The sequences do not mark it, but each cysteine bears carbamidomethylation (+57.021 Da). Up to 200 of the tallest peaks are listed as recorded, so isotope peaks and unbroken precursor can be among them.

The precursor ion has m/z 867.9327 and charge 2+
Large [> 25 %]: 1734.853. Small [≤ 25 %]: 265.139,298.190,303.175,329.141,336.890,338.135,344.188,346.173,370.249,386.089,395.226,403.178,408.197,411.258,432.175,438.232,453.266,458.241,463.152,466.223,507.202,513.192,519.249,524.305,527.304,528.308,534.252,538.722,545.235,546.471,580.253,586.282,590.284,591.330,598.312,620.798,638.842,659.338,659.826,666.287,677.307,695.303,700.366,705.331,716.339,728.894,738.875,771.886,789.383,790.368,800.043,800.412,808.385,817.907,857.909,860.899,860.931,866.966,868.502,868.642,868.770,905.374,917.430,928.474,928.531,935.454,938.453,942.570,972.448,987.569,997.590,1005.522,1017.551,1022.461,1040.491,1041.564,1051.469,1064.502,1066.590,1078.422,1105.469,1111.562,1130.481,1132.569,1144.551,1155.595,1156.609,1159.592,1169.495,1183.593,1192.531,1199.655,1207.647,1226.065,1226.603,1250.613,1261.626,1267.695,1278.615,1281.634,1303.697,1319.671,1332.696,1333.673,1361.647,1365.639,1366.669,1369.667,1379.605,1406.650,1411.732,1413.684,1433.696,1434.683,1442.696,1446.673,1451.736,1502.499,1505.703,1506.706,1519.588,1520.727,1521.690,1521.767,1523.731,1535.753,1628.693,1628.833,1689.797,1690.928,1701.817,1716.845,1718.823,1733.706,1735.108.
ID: TLSDYNIQK(+86.04)ESTLH 40%
Interpreted peaks: b5 580.253; y5 586.282; y10^2 659.826; b7-H2O 789.383; b7-NH3 790.368; y6 800.412; b8-H2O 917.430; y7 928.474; b8 935.454; y8 1041.564; b9-NH3 1132.569; y9 1155.595; b10 1278.615; b11 1365.639; y11 1433.696; y12 1520.727; precursor 1734.853

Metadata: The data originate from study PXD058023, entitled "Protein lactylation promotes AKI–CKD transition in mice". The sample was sourced from Mus musculus. The digesting enzyme was trypsin. The spectra were recorded on timsTOF Pro. Fragments with a clear isotope pattern were recalculated as singly charged ions.